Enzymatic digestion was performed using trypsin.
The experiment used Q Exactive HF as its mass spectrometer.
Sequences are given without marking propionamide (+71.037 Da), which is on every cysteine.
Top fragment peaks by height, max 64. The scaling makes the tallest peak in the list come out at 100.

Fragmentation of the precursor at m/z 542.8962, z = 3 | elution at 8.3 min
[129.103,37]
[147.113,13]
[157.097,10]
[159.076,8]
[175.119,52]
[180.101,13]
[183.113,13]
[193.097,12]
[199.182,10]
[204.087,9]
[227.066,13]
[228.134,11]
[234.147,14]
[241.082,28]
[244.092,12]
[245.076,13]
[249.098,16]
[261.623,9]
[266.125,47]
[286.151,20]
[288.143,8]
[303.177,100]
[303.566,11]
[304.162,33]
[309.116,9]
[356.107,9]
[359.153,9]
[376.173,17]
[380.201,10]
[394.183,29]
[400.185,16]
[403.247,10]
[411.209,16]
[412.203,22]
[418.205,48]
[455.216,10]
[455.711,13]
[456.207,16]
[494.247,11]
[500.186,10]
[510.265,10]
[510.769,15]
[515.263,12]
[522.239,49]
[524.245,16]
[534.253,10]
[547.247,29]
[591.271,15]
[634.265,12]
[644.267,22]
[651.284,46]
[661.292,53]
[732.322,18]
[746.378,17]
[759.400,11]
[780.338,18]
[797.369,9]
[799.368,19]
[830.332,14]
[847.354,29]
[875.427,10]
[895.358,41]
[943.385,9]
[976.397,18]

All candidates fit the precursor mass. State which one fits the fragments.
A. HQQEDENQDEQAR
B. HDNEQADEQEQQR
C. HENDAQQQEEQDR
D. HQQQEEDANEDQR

Option D. Matched b and y ions: 3 for A, 2 for B, 3 for C and 14 for D.

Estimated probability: 0.99
Peak identities:
- 175.119: y1+
- 227.066: int(ED-H2O)
- 244.092: int(NE)
- 245.076: int(ED)
- 249.098: b2-NH3+
- 261.623: b4++
- 266.125: b2+
- 286.151: y2-NH3+
- 303.177: y2+
- 376.173: b3-H2O+
- 394.183: b3+
- 418.205: y3+
- 494.247: a4+
- 522.239: b4+
- 547.247: y4+
- 634.265: b5-NH3+
- 644.267: y5-NH3+
- 651.284: b5+
- 661.292: y5+
- 732.322: y6+
- 830.332: y7-NH3+
- 847.354: y7+
- 895.358: b7+
- 976.397: y8+